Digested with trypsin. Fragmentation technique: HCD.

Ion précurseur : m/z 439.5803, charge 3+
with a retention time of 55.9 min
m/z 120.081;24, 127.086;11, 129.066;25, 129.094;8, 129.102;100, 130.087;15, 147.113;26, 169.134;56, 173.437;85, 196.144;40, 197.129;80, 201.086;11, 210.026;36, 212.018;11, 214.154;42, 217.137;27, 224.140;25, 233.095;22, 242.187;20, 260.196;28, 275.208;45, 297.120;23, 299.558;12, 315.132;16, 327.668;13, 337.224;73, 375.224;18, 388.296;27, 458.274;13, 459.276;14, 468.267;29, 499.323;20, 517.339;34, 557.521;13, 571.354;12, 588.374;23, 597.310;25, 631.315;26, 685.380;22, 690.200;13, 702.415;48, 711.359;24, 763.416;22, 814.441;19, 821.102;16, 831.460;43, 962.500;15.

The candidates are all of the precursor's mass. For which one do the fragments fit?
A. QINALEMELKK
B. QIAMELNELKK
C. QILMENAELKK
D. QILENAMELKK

C, sequence QILMENAELKK. b and y ions matched in the spectrum: 4 for A, 4 for B, 8 for C and 5 for D.

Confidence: 0.99
Explained peaks: {"y1-H2O": 129.102, "b3-H2O": 337.224, "y6": 702.415, "y2": 275.208, "y7": 831.460, "a2": 214.154, "y4": 517.339, "b4-H2O": 468.267, "y3": 388.296, "y1": 147.113, "b2-H2O": 224.140, "b5-H2O": 597.310, "b6-H2O": 711.359, "internal ENA-H2O": 297.120, "y5": 588.374, "y4-H2O": 499.323, "internal LK": 242.187, "y7-NH3": 814.441, "internal ENA": 315.132, "y8": 962.500, "y1-NH3": 130.087, "y5-NH3": 571.354, "internal AE": 201.086}